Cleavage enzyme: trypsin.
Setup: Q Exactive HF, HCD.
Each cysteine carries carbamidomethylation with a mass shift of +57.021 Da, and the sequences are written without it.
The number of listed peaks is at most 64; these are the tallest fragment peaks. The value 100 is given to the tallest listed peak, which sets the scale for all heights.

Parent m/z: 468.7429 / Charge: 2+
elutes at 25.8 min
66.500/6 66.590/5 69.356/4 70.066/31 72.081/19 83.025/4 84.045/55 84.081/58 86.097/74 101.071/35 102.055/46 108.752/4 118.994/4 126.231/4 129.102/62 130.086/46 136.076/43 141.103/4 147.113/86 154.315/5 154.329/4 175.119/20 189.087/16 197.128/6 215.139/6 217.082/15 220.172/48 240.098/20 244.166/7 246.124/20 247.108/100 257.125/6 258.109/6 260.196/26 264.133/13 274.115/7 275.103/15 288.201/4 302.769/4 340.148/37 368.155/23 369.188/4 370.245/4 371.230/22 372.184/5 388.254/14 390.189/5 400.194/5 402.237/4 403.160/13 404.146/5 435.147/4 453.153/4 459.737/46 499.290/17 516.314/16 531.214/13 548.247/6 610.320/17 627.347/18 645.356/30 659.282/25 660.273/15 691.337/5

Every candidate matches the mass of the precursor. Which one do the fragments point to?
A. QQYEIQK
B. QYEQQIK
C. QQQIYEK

Best fit: B

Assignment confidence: almost certain, 98%
Fragment matches:
147.113,y1
86.097,imm L/I
129.102,y1-H2O
84.081,imm K-NH3
84.045,imm E-H2O
459.737,prec-H2O++
130.086,y1-NH3
102.055,imm E
136.076,imm Y
101.071,a1
645.356,y5
260.196,y2
659.282,b5-H2O
371.230,y3-NH3
240.098,int. EQ-H2O
627.347,y5-H2O
499.290,y4-NH3
516.314,y4
275.103,b2-NH3
388.254,y3
403.160,b3-H2O
264.133,a2
531.214,b4-H2O
274.115,b2-H2O
258.109,int. EQ
257.125,int. QQ
404.146,b3-NH3
370.245,y3-H2O